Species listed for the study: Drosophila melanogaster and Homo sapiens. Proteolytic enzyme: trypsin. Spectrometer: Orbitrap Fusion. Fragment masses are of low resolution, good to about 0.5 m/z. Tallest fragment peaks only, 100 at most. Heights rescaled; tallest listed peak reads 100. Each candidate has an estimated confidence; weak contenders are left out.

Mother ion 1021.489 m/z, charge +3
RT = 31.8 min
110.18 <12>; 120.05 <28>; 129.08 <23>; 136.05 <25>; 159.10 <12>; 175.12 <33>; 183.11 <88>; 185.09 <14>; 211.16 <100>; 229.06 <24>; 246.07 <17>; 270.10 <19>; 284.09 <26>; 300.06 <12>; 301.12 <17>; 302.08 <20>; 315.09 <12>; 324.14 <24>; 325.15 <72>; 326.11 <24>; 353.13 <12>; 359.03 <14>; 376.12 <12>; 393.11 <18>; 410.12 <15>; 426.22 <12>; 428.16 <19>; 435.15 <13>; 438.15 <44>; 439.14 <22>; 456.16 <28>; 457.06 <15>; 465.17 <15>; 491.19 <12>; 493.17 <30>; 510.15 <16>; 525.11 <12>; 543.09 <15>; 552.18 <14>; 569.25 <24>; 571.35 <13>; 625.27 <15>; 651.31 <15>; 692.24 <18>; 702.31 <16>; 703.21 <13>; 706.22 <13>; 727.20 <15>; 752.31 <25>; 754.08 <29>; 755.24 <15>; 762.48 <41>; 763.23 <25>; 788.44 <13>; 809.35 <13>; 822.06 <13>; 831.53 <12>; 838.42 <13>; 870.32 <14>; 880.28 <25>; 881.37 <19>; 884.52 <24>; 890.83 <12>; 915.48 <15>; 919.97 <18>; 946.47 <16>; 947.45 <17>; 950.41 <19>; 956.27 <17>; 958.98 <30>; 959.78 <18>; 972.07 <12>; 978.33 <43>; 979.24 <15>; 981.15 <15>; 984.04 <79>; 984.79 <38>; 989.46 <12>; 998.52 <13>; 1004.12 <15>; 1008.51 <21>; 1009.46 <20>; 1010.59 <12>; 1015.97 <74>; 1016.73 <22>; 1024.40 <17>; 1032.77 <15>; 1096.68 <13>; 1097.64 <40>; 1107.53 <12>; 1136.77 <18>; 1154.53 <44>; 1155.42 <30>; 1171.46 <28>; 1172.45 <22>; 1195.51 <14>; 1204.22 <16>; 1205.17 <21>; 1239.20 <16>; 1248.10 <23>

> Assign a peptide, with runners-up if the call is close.
LPLNMSVDYISFSAHTDYQQTSEFIR - 99%

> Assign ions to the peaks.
{"immonium H": 110.18, "immonium F": 120.05, "immonium Y": 136.05, "y1": 175.12, "a2": 183.11, "b2": 211.16, "y2-H2O": 270.10, "b3": 324.14, "y3": 435.15, "b4": 438.15, "b5-NH3": 552.18, "b5": 569.25, "y5": 651.31, "y6": 752.31, "b15++": 838.42, "b8": 870.32, "y7": 880.28, "y15++": 915.48, "b17++": 946.47, "y16++": 958.98, "y25+++": 984.04, "y8": 1008.51, "y19++": 1154.53, "y9": 1171.46, "y9 M+1": 1172.45, "y20++": 1204.22}

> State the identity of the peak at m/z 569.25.
The ion b5 accounts for m/z 569.25: the first 5 residues (LPLNM), charge 1+.

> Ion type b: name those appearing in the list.
b2, b3, b4, b5, b8, b15 and b17.

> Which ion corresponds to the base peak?
m/z 211.16 is b2: the first 2 residues (LP), charge 1+.